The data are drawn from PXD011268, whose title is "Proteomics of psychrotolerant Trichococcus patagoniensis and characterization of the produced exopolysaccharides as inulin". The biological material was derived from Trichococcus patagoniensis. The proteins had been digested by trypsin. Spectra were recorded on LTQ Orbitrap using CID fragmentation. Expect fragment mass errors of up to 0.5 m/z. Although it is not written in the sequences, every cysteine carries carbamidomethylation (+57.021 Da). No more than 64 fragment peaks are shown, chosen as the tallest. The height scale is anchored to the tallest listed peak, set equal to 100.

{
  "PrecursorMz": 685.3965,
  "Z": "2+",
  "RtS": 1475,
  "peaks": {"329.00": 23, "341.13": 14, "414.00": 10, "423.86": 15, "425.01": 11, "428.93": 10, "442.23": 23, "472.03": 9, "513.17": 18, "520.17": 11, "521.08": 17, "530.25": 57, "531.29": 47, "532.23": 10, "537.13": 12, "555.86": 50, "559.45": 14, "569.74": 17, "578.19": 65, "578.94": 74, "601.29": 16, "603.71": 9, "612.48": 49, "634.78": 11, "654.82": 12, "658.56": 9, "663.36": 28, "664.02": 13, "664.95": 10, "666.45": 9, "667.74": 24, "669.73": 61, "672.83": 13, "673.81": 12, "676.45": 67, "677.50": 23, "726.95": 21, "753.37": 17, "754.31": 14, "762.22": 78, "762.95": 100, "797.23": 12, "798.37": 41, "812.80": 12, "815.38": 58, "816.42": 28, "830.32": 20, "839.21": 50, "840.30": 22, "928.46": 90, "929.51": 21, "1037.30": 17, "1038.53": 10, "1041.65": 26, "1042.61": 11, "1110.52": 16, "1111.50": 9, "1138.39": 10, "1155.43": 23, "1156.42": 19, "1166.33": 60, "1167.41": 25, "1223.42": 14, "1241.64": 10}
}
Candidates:
1. TINLLQRPTEGK - 0.99
Chemical formula: C59H104N18O19
Calculated monoisotopic mass: 1368.7725 Da
Precursor mass error: +4.3 ppm
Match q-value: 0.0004
Protein match: D-methionine transport system ATP-binding protein (C8U37_11721, A0A2T5IF30)
Observed mass: 1368.778 Da
Interpreted peaks: 928.46: y8; 676.45: precursor-H2O++; 578.19: y10++; 815.38: y7; 839.21: b7; 612.48: b11++; 816.42: y7 iso1; 1041.65: y9; 442.23: b4; 1155.43: y10; 329.00: b3; 840.30: b7 iso1; 929.51: y8 iso1; 1156.42: y10 iso1; 513.17: y5-H2O; 1223.42: b11; 1042.61: y9 iso1; 634.78: y11++